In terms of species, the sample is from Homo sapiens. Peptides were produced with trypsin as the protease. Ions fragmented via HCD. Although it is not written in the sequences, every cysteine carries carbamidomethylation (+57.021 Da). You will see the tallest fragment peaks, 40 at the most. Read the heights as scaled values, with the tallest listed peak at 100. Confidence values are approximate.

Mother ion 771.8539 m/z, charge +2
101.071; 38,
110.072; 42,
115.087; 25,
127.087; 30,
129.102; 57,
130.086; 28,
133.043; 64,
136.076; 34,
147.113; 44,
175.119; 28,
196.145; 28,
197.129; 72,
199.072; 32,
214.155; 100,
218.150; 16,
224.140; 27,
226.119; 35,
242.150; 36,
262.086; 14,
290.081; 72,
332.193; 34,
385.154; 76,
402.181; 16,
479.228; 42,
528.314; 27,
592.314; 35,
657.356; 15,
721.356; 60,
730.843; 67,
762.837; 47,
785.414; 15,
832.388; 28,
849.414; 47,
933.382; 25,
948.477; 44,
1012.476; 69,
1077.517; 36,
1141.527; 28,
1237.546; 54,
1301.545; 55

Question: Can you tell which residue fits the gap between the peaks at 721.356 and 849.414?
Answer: Observed difference: 128.058. Matching residue: glutamine (Q). Residue mass: 128.059.

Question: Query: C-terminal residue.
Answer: K, that is, lysine.

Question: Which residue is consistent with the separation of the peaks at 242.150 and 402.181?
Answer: The interval measures 160.031 and matches cysteine (C) with carbamidomethylation, residue mass 160.031.

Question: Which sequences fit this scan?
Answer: QLCEYQELM(+15.99)NAK
Chance of being right: 0.99

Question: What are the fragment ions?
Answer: y1 147.113 | y2 218.150 | y3 332.193 | y4 479.228 | y5 592.314 | y6 721.356 | y7 849.414 | y8 1012.476 | y9 1141.527 | y10 1301.545 | b2 242.150 | b3 402.181 | y1-H2O 129.102 | y1-NH3 130.086 | y5-CH4SO 528.314 | y6-CH4SO 657.356 | y7-CH4SO 785.414 | y7-NH3 832.388 | y8-CH4SO 948.477 | y9-CH4SO 1077.517 | y10-CH4SO 1237.546 | b2-H2O 224.140 | b3-NH3 385.154 | b7-H2O 933.382 | a1 101.071 | a2 214.155 | M(+15.99)N internal 262.086 | CE internal 290.081 | C(cam) immonium 133.043 | Y immonium 136.076

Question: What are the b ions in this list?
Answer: b2 and b3.

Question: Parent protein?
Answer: Keratin, type II cuticular Hb4 (KRT84, Q9NSB2), residues 444 to 455.

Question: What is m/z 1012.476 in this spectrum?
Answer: The peak at m/z 1012.476 comes from y8, that is, the last 8 residues (YQELMNAK), charge 1+.